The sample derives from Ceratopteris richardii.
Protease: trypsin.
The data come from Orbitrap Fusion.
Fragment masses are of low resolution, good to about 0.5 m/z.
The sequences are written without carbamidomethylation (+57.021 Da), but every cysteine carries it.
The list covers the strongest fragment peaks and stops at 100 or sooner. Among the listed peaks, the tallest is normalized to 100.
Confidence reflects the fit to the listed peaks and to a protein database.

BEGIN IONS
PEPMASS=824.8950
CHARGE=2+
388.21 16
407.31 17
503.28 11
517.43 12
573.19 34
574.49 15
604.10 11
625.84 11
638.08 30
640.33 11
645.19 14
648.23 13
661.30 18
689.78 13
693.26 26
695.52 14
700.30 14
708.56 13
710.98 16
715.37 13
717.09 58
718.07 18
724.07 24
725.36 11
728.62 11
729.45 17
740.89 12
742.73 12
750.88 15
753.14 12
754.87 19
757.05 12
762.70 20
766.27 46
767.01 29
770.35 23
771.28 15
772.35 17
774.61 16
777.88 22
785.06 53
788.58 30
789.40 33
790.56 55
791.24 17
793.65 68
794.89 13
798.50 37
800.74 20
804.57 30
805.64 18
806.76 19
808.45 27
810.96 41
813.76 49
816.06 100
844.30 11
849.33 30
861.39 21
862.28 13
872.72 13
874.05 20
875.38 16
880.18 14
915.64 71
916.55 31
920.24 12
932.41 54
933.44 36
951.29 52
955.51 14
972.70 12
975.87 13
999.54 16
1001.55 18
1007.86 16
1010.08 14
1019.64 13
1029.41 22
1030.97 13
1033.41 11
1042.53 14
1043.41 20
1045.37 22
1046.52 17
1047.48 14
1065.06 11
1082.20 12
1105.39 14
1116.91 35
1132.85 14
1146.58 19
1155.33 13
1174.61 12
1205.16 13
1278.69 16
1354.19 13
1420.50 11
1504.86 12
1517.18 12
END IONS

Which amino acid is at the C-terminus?
Residue: lysine (K).

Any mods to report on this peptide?
Yes, list oxidation on M4.

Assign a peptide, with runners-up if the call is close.
GAAM(+15.99)EGAIASGITDPSGK
Match probability: 0.99

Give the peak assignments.
816.06 → precursor-H2O(2+)
717.09 → b8 or y7
932.41 → y10
933.44 → y10 M+1
1116.91 → y12
770.35 → b9-H2O
1045.37 → b12 or y11
861.39 → y9
1146.58 → b13
388.21 → y4
875.38 → b10
700.30 → y7-NH3 or b8-NH3
862.28 → y9 M+1
604.10 → b7 or y6
503.28 → y5
725.36 → y15(2+)

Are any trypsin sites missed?
No missed cleavages.

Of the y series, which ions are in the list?
y4, y5, y9, y10, y12 and y15.

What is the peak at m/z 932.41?
m/z 932.41: y10, the last 10 residues (ASGITDPSGK), charge 1+.

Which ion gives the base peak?
Peak at m/z 816.06, assigned precursor-H2O(2+): the whole peptide after loss of water.